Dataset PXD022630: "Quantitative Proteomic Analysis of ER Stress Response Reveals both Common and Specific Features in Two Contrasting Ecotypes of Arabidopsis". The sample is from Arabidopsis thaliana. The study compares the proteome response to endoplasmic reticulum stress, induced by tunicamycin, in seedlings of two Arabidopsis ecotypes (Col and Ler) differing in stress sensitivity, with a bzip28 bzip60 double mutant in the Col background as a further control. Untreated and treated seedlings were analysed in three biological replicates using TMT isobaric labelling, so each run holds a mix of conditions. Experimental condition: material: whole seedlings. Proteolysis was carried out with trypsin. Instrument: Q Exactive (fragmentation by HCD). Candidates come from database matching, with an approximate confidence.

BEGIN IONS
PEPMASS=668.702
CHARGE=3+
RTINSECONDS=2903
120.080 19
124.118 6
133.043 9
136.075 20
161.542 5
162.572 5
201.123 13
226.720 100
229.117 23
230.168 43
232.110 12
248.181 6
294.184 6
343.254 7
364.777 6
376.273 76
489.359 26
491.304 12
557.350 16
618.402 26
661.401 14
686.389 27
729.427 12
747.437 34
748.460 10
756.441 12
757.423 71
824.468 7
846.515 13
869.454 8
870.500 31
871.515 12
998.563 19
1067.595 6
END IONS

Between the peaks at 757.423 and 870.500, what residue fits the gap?
The separation is 113.077, consistent with leucine or isoleucine (L/I) at residue mass 113.084.

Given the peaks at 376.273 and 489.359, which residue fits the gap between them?
It works out to 113.086, which fits leucine or isoleucine (L/I) (residue mass 113.084).

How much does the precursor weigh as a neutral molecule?
It comes to 2003.084 Da, via (m/z − 1.00728) × 3.

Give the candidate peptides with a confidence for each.
(tmt)-LVDEALQC(cam)VEELK(tmt) (secure, 99%)

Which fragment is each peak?
133.043 [imm C(cam)]; 201.123 [internal-VE-CO]; 229.117 [internal-VE]; 230.168 [intact tag]; 343.254 [b1+]; 376.273 [y1+]; 489.359 [y2+]; 557.350 [b3+]; 618.402 [y3+]; 686.389 [b4+]; 729.427 [y4-H2O+]; 747.437 [y4+]; 757.423 [b5+]; 846.515 [y5+]; 870.500 [b6+]; 871.515 [b6+ isotope]; 998.563 [b7+]

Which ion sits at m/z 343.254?
m/z 343.254 is identified as b1+, representing the first residue (L), charge 1+.

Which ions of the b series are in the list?
b1, b3, b4, b5, b6 and b7.

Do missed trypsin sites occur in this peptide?
Missed sites: 0.

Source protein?
Eukaryotic translation initiation factor isoform 4G-2 (EIF(ISO)4G2, O82233), residues 599 to 611; it is shared, with other genes numbering 2.